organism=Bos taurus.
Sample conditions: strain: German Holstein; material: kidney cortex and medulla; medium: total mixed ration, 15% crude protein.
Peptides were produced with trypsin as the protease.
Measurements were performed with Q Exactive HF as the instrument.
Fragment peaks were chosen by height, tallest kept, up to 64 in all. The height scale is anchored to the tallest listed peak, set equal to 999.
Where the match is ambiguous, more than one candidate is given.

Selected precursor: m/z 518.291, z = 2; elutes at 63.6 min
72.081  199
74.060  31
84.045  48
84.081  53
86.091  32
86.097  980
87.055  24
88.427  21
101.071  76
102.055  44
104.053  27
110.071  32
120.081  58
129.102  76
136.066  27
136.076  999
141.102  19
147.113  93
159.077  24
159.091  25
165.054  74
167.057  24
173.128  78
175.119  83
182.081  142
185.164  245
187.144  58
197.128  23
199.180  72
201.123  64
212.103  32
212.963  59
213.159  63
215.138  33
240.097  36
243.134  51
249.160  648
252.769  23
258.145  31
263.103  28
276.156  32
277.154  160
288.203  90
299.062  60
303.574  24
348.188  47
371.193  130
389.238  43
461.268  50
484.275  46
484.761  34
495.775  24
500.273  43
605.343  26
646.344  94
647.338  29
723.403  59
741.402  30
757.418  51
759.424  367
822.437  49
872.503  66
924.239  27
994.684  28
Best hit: YLLEQLEK
Assignment confidence: 99%
Lower-ranked matches: none close
Modified residues: none
Molecular formula: C48H78N10O15
Bond coverage: 6 of 7
Fragment annotation:
84.045,imm E-H2O
84.081,imm K-NH3
86.097,imm L/I
101.071,imm Q
102.055,imm E
129.102,y1-H2O
136.076,imm Y
147.113,y1
215.138,int. LE-CO
243.134,int. LE
249.160,a2
258.145,y2-H2O
276.156,y2
277.154,b2
371.193,int. LEQ
389.238,y3
484.275,int. LLEQ
500.273,y4-NH3
646.344,y5
647.338,b5
759.424,y6
872.503,y7